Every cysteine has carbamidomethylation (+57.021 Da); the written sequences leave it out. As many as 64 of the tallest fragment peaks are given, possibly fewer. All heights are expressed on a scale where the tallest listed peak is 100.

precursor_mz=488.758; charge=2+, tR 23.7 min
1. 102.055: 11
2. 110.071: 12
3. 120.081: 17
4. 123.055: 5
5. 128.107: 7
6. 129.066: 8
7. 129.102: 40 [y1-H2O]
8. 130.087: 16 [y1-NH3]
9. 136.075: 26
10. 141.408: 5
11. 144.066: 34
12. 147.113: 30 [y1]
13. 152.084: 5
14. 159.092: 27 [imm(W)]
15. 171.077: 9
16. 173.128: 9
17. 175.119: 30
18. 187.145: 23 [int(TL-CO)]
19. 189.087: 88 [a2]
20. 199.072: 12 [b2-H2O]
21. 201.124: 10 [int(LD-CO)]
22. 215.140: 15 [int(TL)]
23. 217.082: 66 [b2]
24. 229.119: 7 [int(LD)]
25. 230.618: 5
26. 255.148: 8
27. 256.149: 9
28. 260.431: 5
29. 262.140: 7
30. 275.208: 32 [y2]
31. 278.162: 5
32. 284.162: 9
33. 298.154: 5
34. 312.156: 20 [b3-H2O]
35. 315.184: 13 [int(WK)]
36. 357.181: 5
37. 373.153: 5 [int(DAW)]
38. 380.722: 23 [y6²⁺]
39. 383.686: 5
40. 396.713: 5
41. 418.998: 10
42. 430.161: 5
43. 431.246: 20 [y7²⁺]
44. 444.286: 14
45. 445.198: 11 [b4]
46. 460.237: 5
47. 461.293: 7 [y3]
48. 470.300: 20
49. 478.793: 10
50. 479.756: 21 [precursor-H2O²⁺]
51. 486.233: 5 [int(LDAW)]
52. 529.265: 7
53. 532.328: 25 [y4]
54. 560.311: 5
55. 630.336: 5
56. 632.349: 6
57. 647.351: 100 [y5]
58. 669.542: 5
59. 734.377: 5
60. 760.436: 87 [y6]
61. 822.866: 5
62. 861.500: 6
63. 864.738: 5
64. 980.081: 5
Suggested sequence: DTLDAWKK (prob. 99%)
Mods: none
Elemental formula: C44H69N11O14
Monoisotopic mass: 975.5025 Da
Explained intensity: 66%
Bonds covered: 7 of 7
Source protein: DnaJ homolog subfamily C member 13 (DNAJC13, O75165)
Position in protein: 1281-1288
Taxon: Homo sapiens
Precursor neutral mass: 975.501 Da
Stretches of unproven order: none

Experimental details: The sample was sourced from Homo sapiens. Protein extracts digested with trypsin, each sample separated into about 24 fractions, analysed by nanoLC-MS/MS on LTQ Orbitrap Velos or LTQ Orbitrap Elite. Proteins were cut into peptides with trypsin. Fragmented using HCD.